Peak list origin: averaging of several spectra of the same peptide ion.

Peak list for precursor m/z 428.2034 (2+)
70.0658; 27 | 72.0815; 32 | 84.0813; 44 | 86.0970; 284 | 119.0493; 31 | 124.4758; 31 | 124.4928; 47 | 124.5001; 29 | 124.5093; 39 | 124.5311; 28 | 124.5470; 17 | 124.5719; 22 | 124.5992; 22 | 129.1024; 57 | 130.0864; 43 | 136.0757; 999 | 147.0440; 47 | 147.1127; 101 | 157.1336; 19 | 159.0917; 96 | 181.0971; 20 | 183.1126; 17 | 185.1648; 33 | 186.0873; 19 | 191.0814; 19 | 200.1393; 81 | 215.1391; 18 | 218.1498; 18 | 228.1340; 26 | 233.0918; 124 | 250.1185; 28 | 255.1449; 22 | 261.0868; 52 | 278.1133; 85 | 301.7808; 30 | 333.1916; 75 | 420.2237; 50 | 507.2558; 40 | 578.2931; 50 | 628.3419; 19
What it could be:
- YNASSWK (near certain, 99%)
Molecular formula: C39H54N10O12
Theoretical neutral mass: 854.3923 Da
Backbone bonds with an ion: 5 of 6
Order taken from the database: Y1-N2
Matched peaks:
70.0658; 27 "?" | 72.0815; 32 "?" | 84.0813; 44 "imm. K-NH3" | 86.0970; 284 "?" | 119.0493; 31 "?" | 124.4758; 31 "?" | 124.4928; 47 "?" | 124.5001; 29 "?" | 124.5093; 39 "?" | 124.5311; 28 "?" | 124.5470; 17 "?" | 124.5719; 22 "?" | 124.5992; 22 "?" | 129.1024; 57 "y1-H2O" | 130.0864; 43 "y1-NH3" | 136.0757; 999 "imm. Y" | 147.0440; 47 "?" | 147.1127; 101 "y1" | 157.1336; 19 "?" | 159.0917; 96 "imm. W" | 181.0971; 20 "?" | 183.1126; 17 "?" | 185.1648; 33 "?" | 186.0873; 19 "int. NA" | 191.0814; 19 "?" | 200.1393; 81 "?" | 215.1391; 18 "?" | 218.1498; 18 "?" | 228.1340; 26 "?" | 233.0918; 124 "?" | 250.1185; 28 "a2" | 255.1449; 22 "?" | 261.0868; 52 "b2-NH3" | 278.1133; 85 "b2" | 301.7808; 30 "?" | 333.1916; 75 "y2" | 420.2237; 50 "y3" | 507.2558; 40 "y4" | 578.2931; 50 "y5" | 628.3419; 19 "?"

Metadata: The sample is from Escherichia coli. Peptide fragmentation: HCD.